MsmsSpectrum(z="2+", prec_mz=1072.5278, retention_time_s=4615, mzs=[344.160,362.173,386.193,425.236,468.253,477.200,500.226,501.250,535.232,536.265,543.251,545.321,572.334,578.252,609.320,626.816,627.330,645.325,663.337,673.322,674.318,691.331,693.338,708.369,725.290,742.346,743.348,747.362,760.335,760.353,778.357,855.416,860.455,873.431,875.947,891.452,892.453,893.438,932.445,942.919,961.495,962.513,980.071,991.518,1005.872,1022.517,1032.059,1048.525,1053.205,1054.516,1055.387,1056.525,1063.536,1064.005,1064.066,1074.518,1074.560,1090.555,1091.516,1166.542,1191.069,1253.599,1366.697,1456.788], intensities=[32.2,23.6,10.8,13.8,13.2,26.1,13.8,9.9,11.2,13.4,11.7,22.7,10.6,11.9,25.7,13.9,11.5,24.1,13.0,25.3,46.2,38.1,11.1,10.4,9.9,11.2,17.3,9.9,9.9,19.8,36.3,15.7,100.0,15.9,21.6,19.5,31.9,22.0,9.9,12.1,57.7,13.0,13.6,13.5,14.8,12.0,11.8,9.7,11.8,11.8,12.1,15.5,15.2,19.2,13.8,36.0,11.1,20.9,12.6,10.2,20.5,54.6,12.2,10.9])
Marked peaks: 545.32 (y5+); 860.46 (y8+ +PSM); 961.50 (y9+ +T); 1090.56 (y10+ +E); 1253.60 (y11+ +Y); 1366.70 (y12+ +I); 362.17 (b3+ +M(ox)TL); 477.20 (b4+ +D); 578.25 (b5+ +T); 691.33 (b6+ +L); 778.36 (b7+ +S); 891.45 (b8+ +I); 1054.52 (b9+ +Y); 344.16 (b3-H2O+); 627.33 (b6-CH4SO+); 673.32 (b6-H2O+); 760.35 (b7-H2O+); 873.43 (b8-H2O+); 663.34 (a6+); 1063.54 (prec-H2O++); 1064.01 (prec-NH3++)
Suggested sequence: M(ox)TLDTLSIYETPSMGLLDK, probability 99%
Theoretical neutral mass: 2143.0429 Da | Cleavages seen: 10 of 18 | Species: Homo sapiens | Order not shown by the fragments: M1-L3, P12-M14, G15-K19

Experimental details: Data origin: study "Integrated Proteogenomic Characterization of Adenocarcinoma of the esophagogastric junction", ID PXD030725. The sample was taken from Homo sapiens. Conditions of this sample: material: esophagogastric junction tissue. Peptides were produced with trypsin as the protease. Run on autoflex.